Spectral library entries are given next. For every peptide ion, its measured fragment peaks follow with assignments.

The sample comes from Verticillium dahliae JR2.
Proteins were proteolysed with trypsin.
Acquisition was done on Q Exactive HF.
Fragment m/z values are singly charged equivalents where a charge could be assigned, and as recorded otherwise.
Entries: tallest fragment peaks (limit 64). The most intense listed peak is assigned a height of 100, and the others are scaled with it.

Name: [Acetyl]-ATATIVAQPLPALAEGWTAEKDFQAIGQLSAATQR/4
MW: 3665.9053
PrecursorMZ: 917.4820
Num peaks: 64
256.1295 11
268.1288 13 b3-H2O
268.1649 3
282.1819 7 int. LPA
286.1398 17 b3
299.1716 7 int. VAQ
303.1772 3 y2
339.2029 4 int. QPL
351.1646 7
353.2172 4 int. PALA
369.1769 84 b4-H2O
379.2347 3 int. PLPA
387.1873 31 b4
404.2251 10 y3
475.2633 13 y4
482.2613 100 b5-H2O
490.2663 6
492.3151 3 int. PLPAL
500.2723 34 b5
509.3052 3
546.2995 16 y5
563.3536 3 int. PLPALA
581.3306 5 b6-H2O
599.3408 38 b6
603.3472 3
633.3321 52 y6
670.3785 12 b7
746.4175 21 y7
874.4746 16 y8
887.4508 3
891.4247 4
913.4646 4
914.4734 5 y9-NH3
931.4963 74 y9
1026.4907 4
1044.5809 18 y10
1062.5341 3
1115.6138 16 y11
1154.0793 5 y21++
1243.6649 3 y12
1246.1299 7 y23++
1246.6151 7
1321.6884 5
1322.1727 3
1322.6530 3
1390.7393 4 y13
1505.7455 3
1545.7524 3
1615.7769 6
1728.8500 3
1754.8645 3
1825.8947 5
1834.9091 5
1934.9916 10 y18
1938.9808 3
2121.0525 7 y19
2178.0957 21 y20
2307.1311 9 y21
2378.1748 24 y22
2659.3330 92 y25
2772.4192 4 y26
2852.4558 5 y27-NH3
2869.4651 69 y27
2979.5176 16 y28-H2O
Reliability: confident, 99%

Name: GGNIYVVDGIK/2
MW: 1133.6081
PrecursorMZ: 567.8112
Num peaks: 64
84.0451 12
84.0815 13 K-NH3 immonium
86.0970 63 L/I immonium
87.0558 63 a2
101.0715 12
102.0556 4
110.0719 9
115.0506 29 b2
120.0810 35
129.1023 27 y1-H2O
130.0866 10 y1-NH3
136.0756 35 Y immonium
143.1183 10 int. GI-CO
147.1128 24 y1
159.1126 3
169.1334 23
171.1129 5 int. GI
172.0723 4 int. GN
173.1288 15
175.1190 18
183.1134 3
197.1285 13
200.1382 23 int. NI-CO
201.1234 9
212.1045 3
219.1494 3
228.1339 5 int. NI
229.0932 100 b3
235.1443 4 int. YV-CO
240.1352 5
242.1490 3
247.1424 3
249.1598 13
263.1391 12 int. YV
272.1248 4 int. VDG
272.1705 5
297.1552 21
304.1629 3
314.1820 36 a4
317.2192 40 y3
339.2003 3
342.1774 10 b4
371.1918 5 int. VVDG
372.2274 8
385.2060 3 int. VDGI
415.1971 10
432.2436 20 y4
435.1871 3
460.2191 30
488.2100 4 b5-NH3
531.3145 29 y5
534.2607 4
548.2721 3
559.2930 3 precursor-NH3++
619.3480 4
630.3847 43 y6
647.3350 4
651.3435 4
660.3430 10
714.3822 4
793.4469 99 y7
799.4225 8
906.5223 8 y8
934.5269 3
Reliability: confident, 99%

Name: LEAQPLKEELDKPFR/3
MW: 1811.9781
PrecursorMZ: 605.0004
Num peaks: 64
129.1025 27
136.0758 15
147.1132 3
155.0812 5
158.0924 3 y1-NH3
159.0775 4
173.0559 3
173.0920 3 int. EA-CO
175.1187 17 y1
183.0765 17 int. EA-H2O
183.1490 25 int. PL-CO
197.1284 3
199.1800 13
200.1034 21 int. AQ
201.0869 3 int. EA
211.1435 13 int. PL
213.0876 3
215.1391 68 a2
216.0977 27
243.1342 79 b2
258.1445 12 int. KE
286.1396 30
311.1362 5
314.1690 18 b3
331.1968 10
339.2407 6 int. PLK
371.2258 3 int. LKE
376.1943 20
399.2241 3
419.2404 42 y3
431.7370 6
442.2308 4 b4
468.2812 5 int. PLKE
547.3359 63 y4
560.2733 4
588.2724 42
645.3555 3
651.7730 16
662.3597 17 y5
681.2921 3
710.3972 4
735.3393 17
746.3532 6
768.9211 3
775.4497 6 y6
786.4341 11
825.4372 11
828.3729 3
850.9515 10
872.3976 5
893.4228 11
904.4811 21 y7
992.5078 4
993.4957 5
1033.5210 23 y8
1161.6219 48 y9
1187.5179 8
1285.6348 3
1371.7606 100 y11
1373.7767 5
1415.6210 18
1481.7982 19 y12-H2O
1578.5995 4
1723.9299 3
Reliability: confident, 99%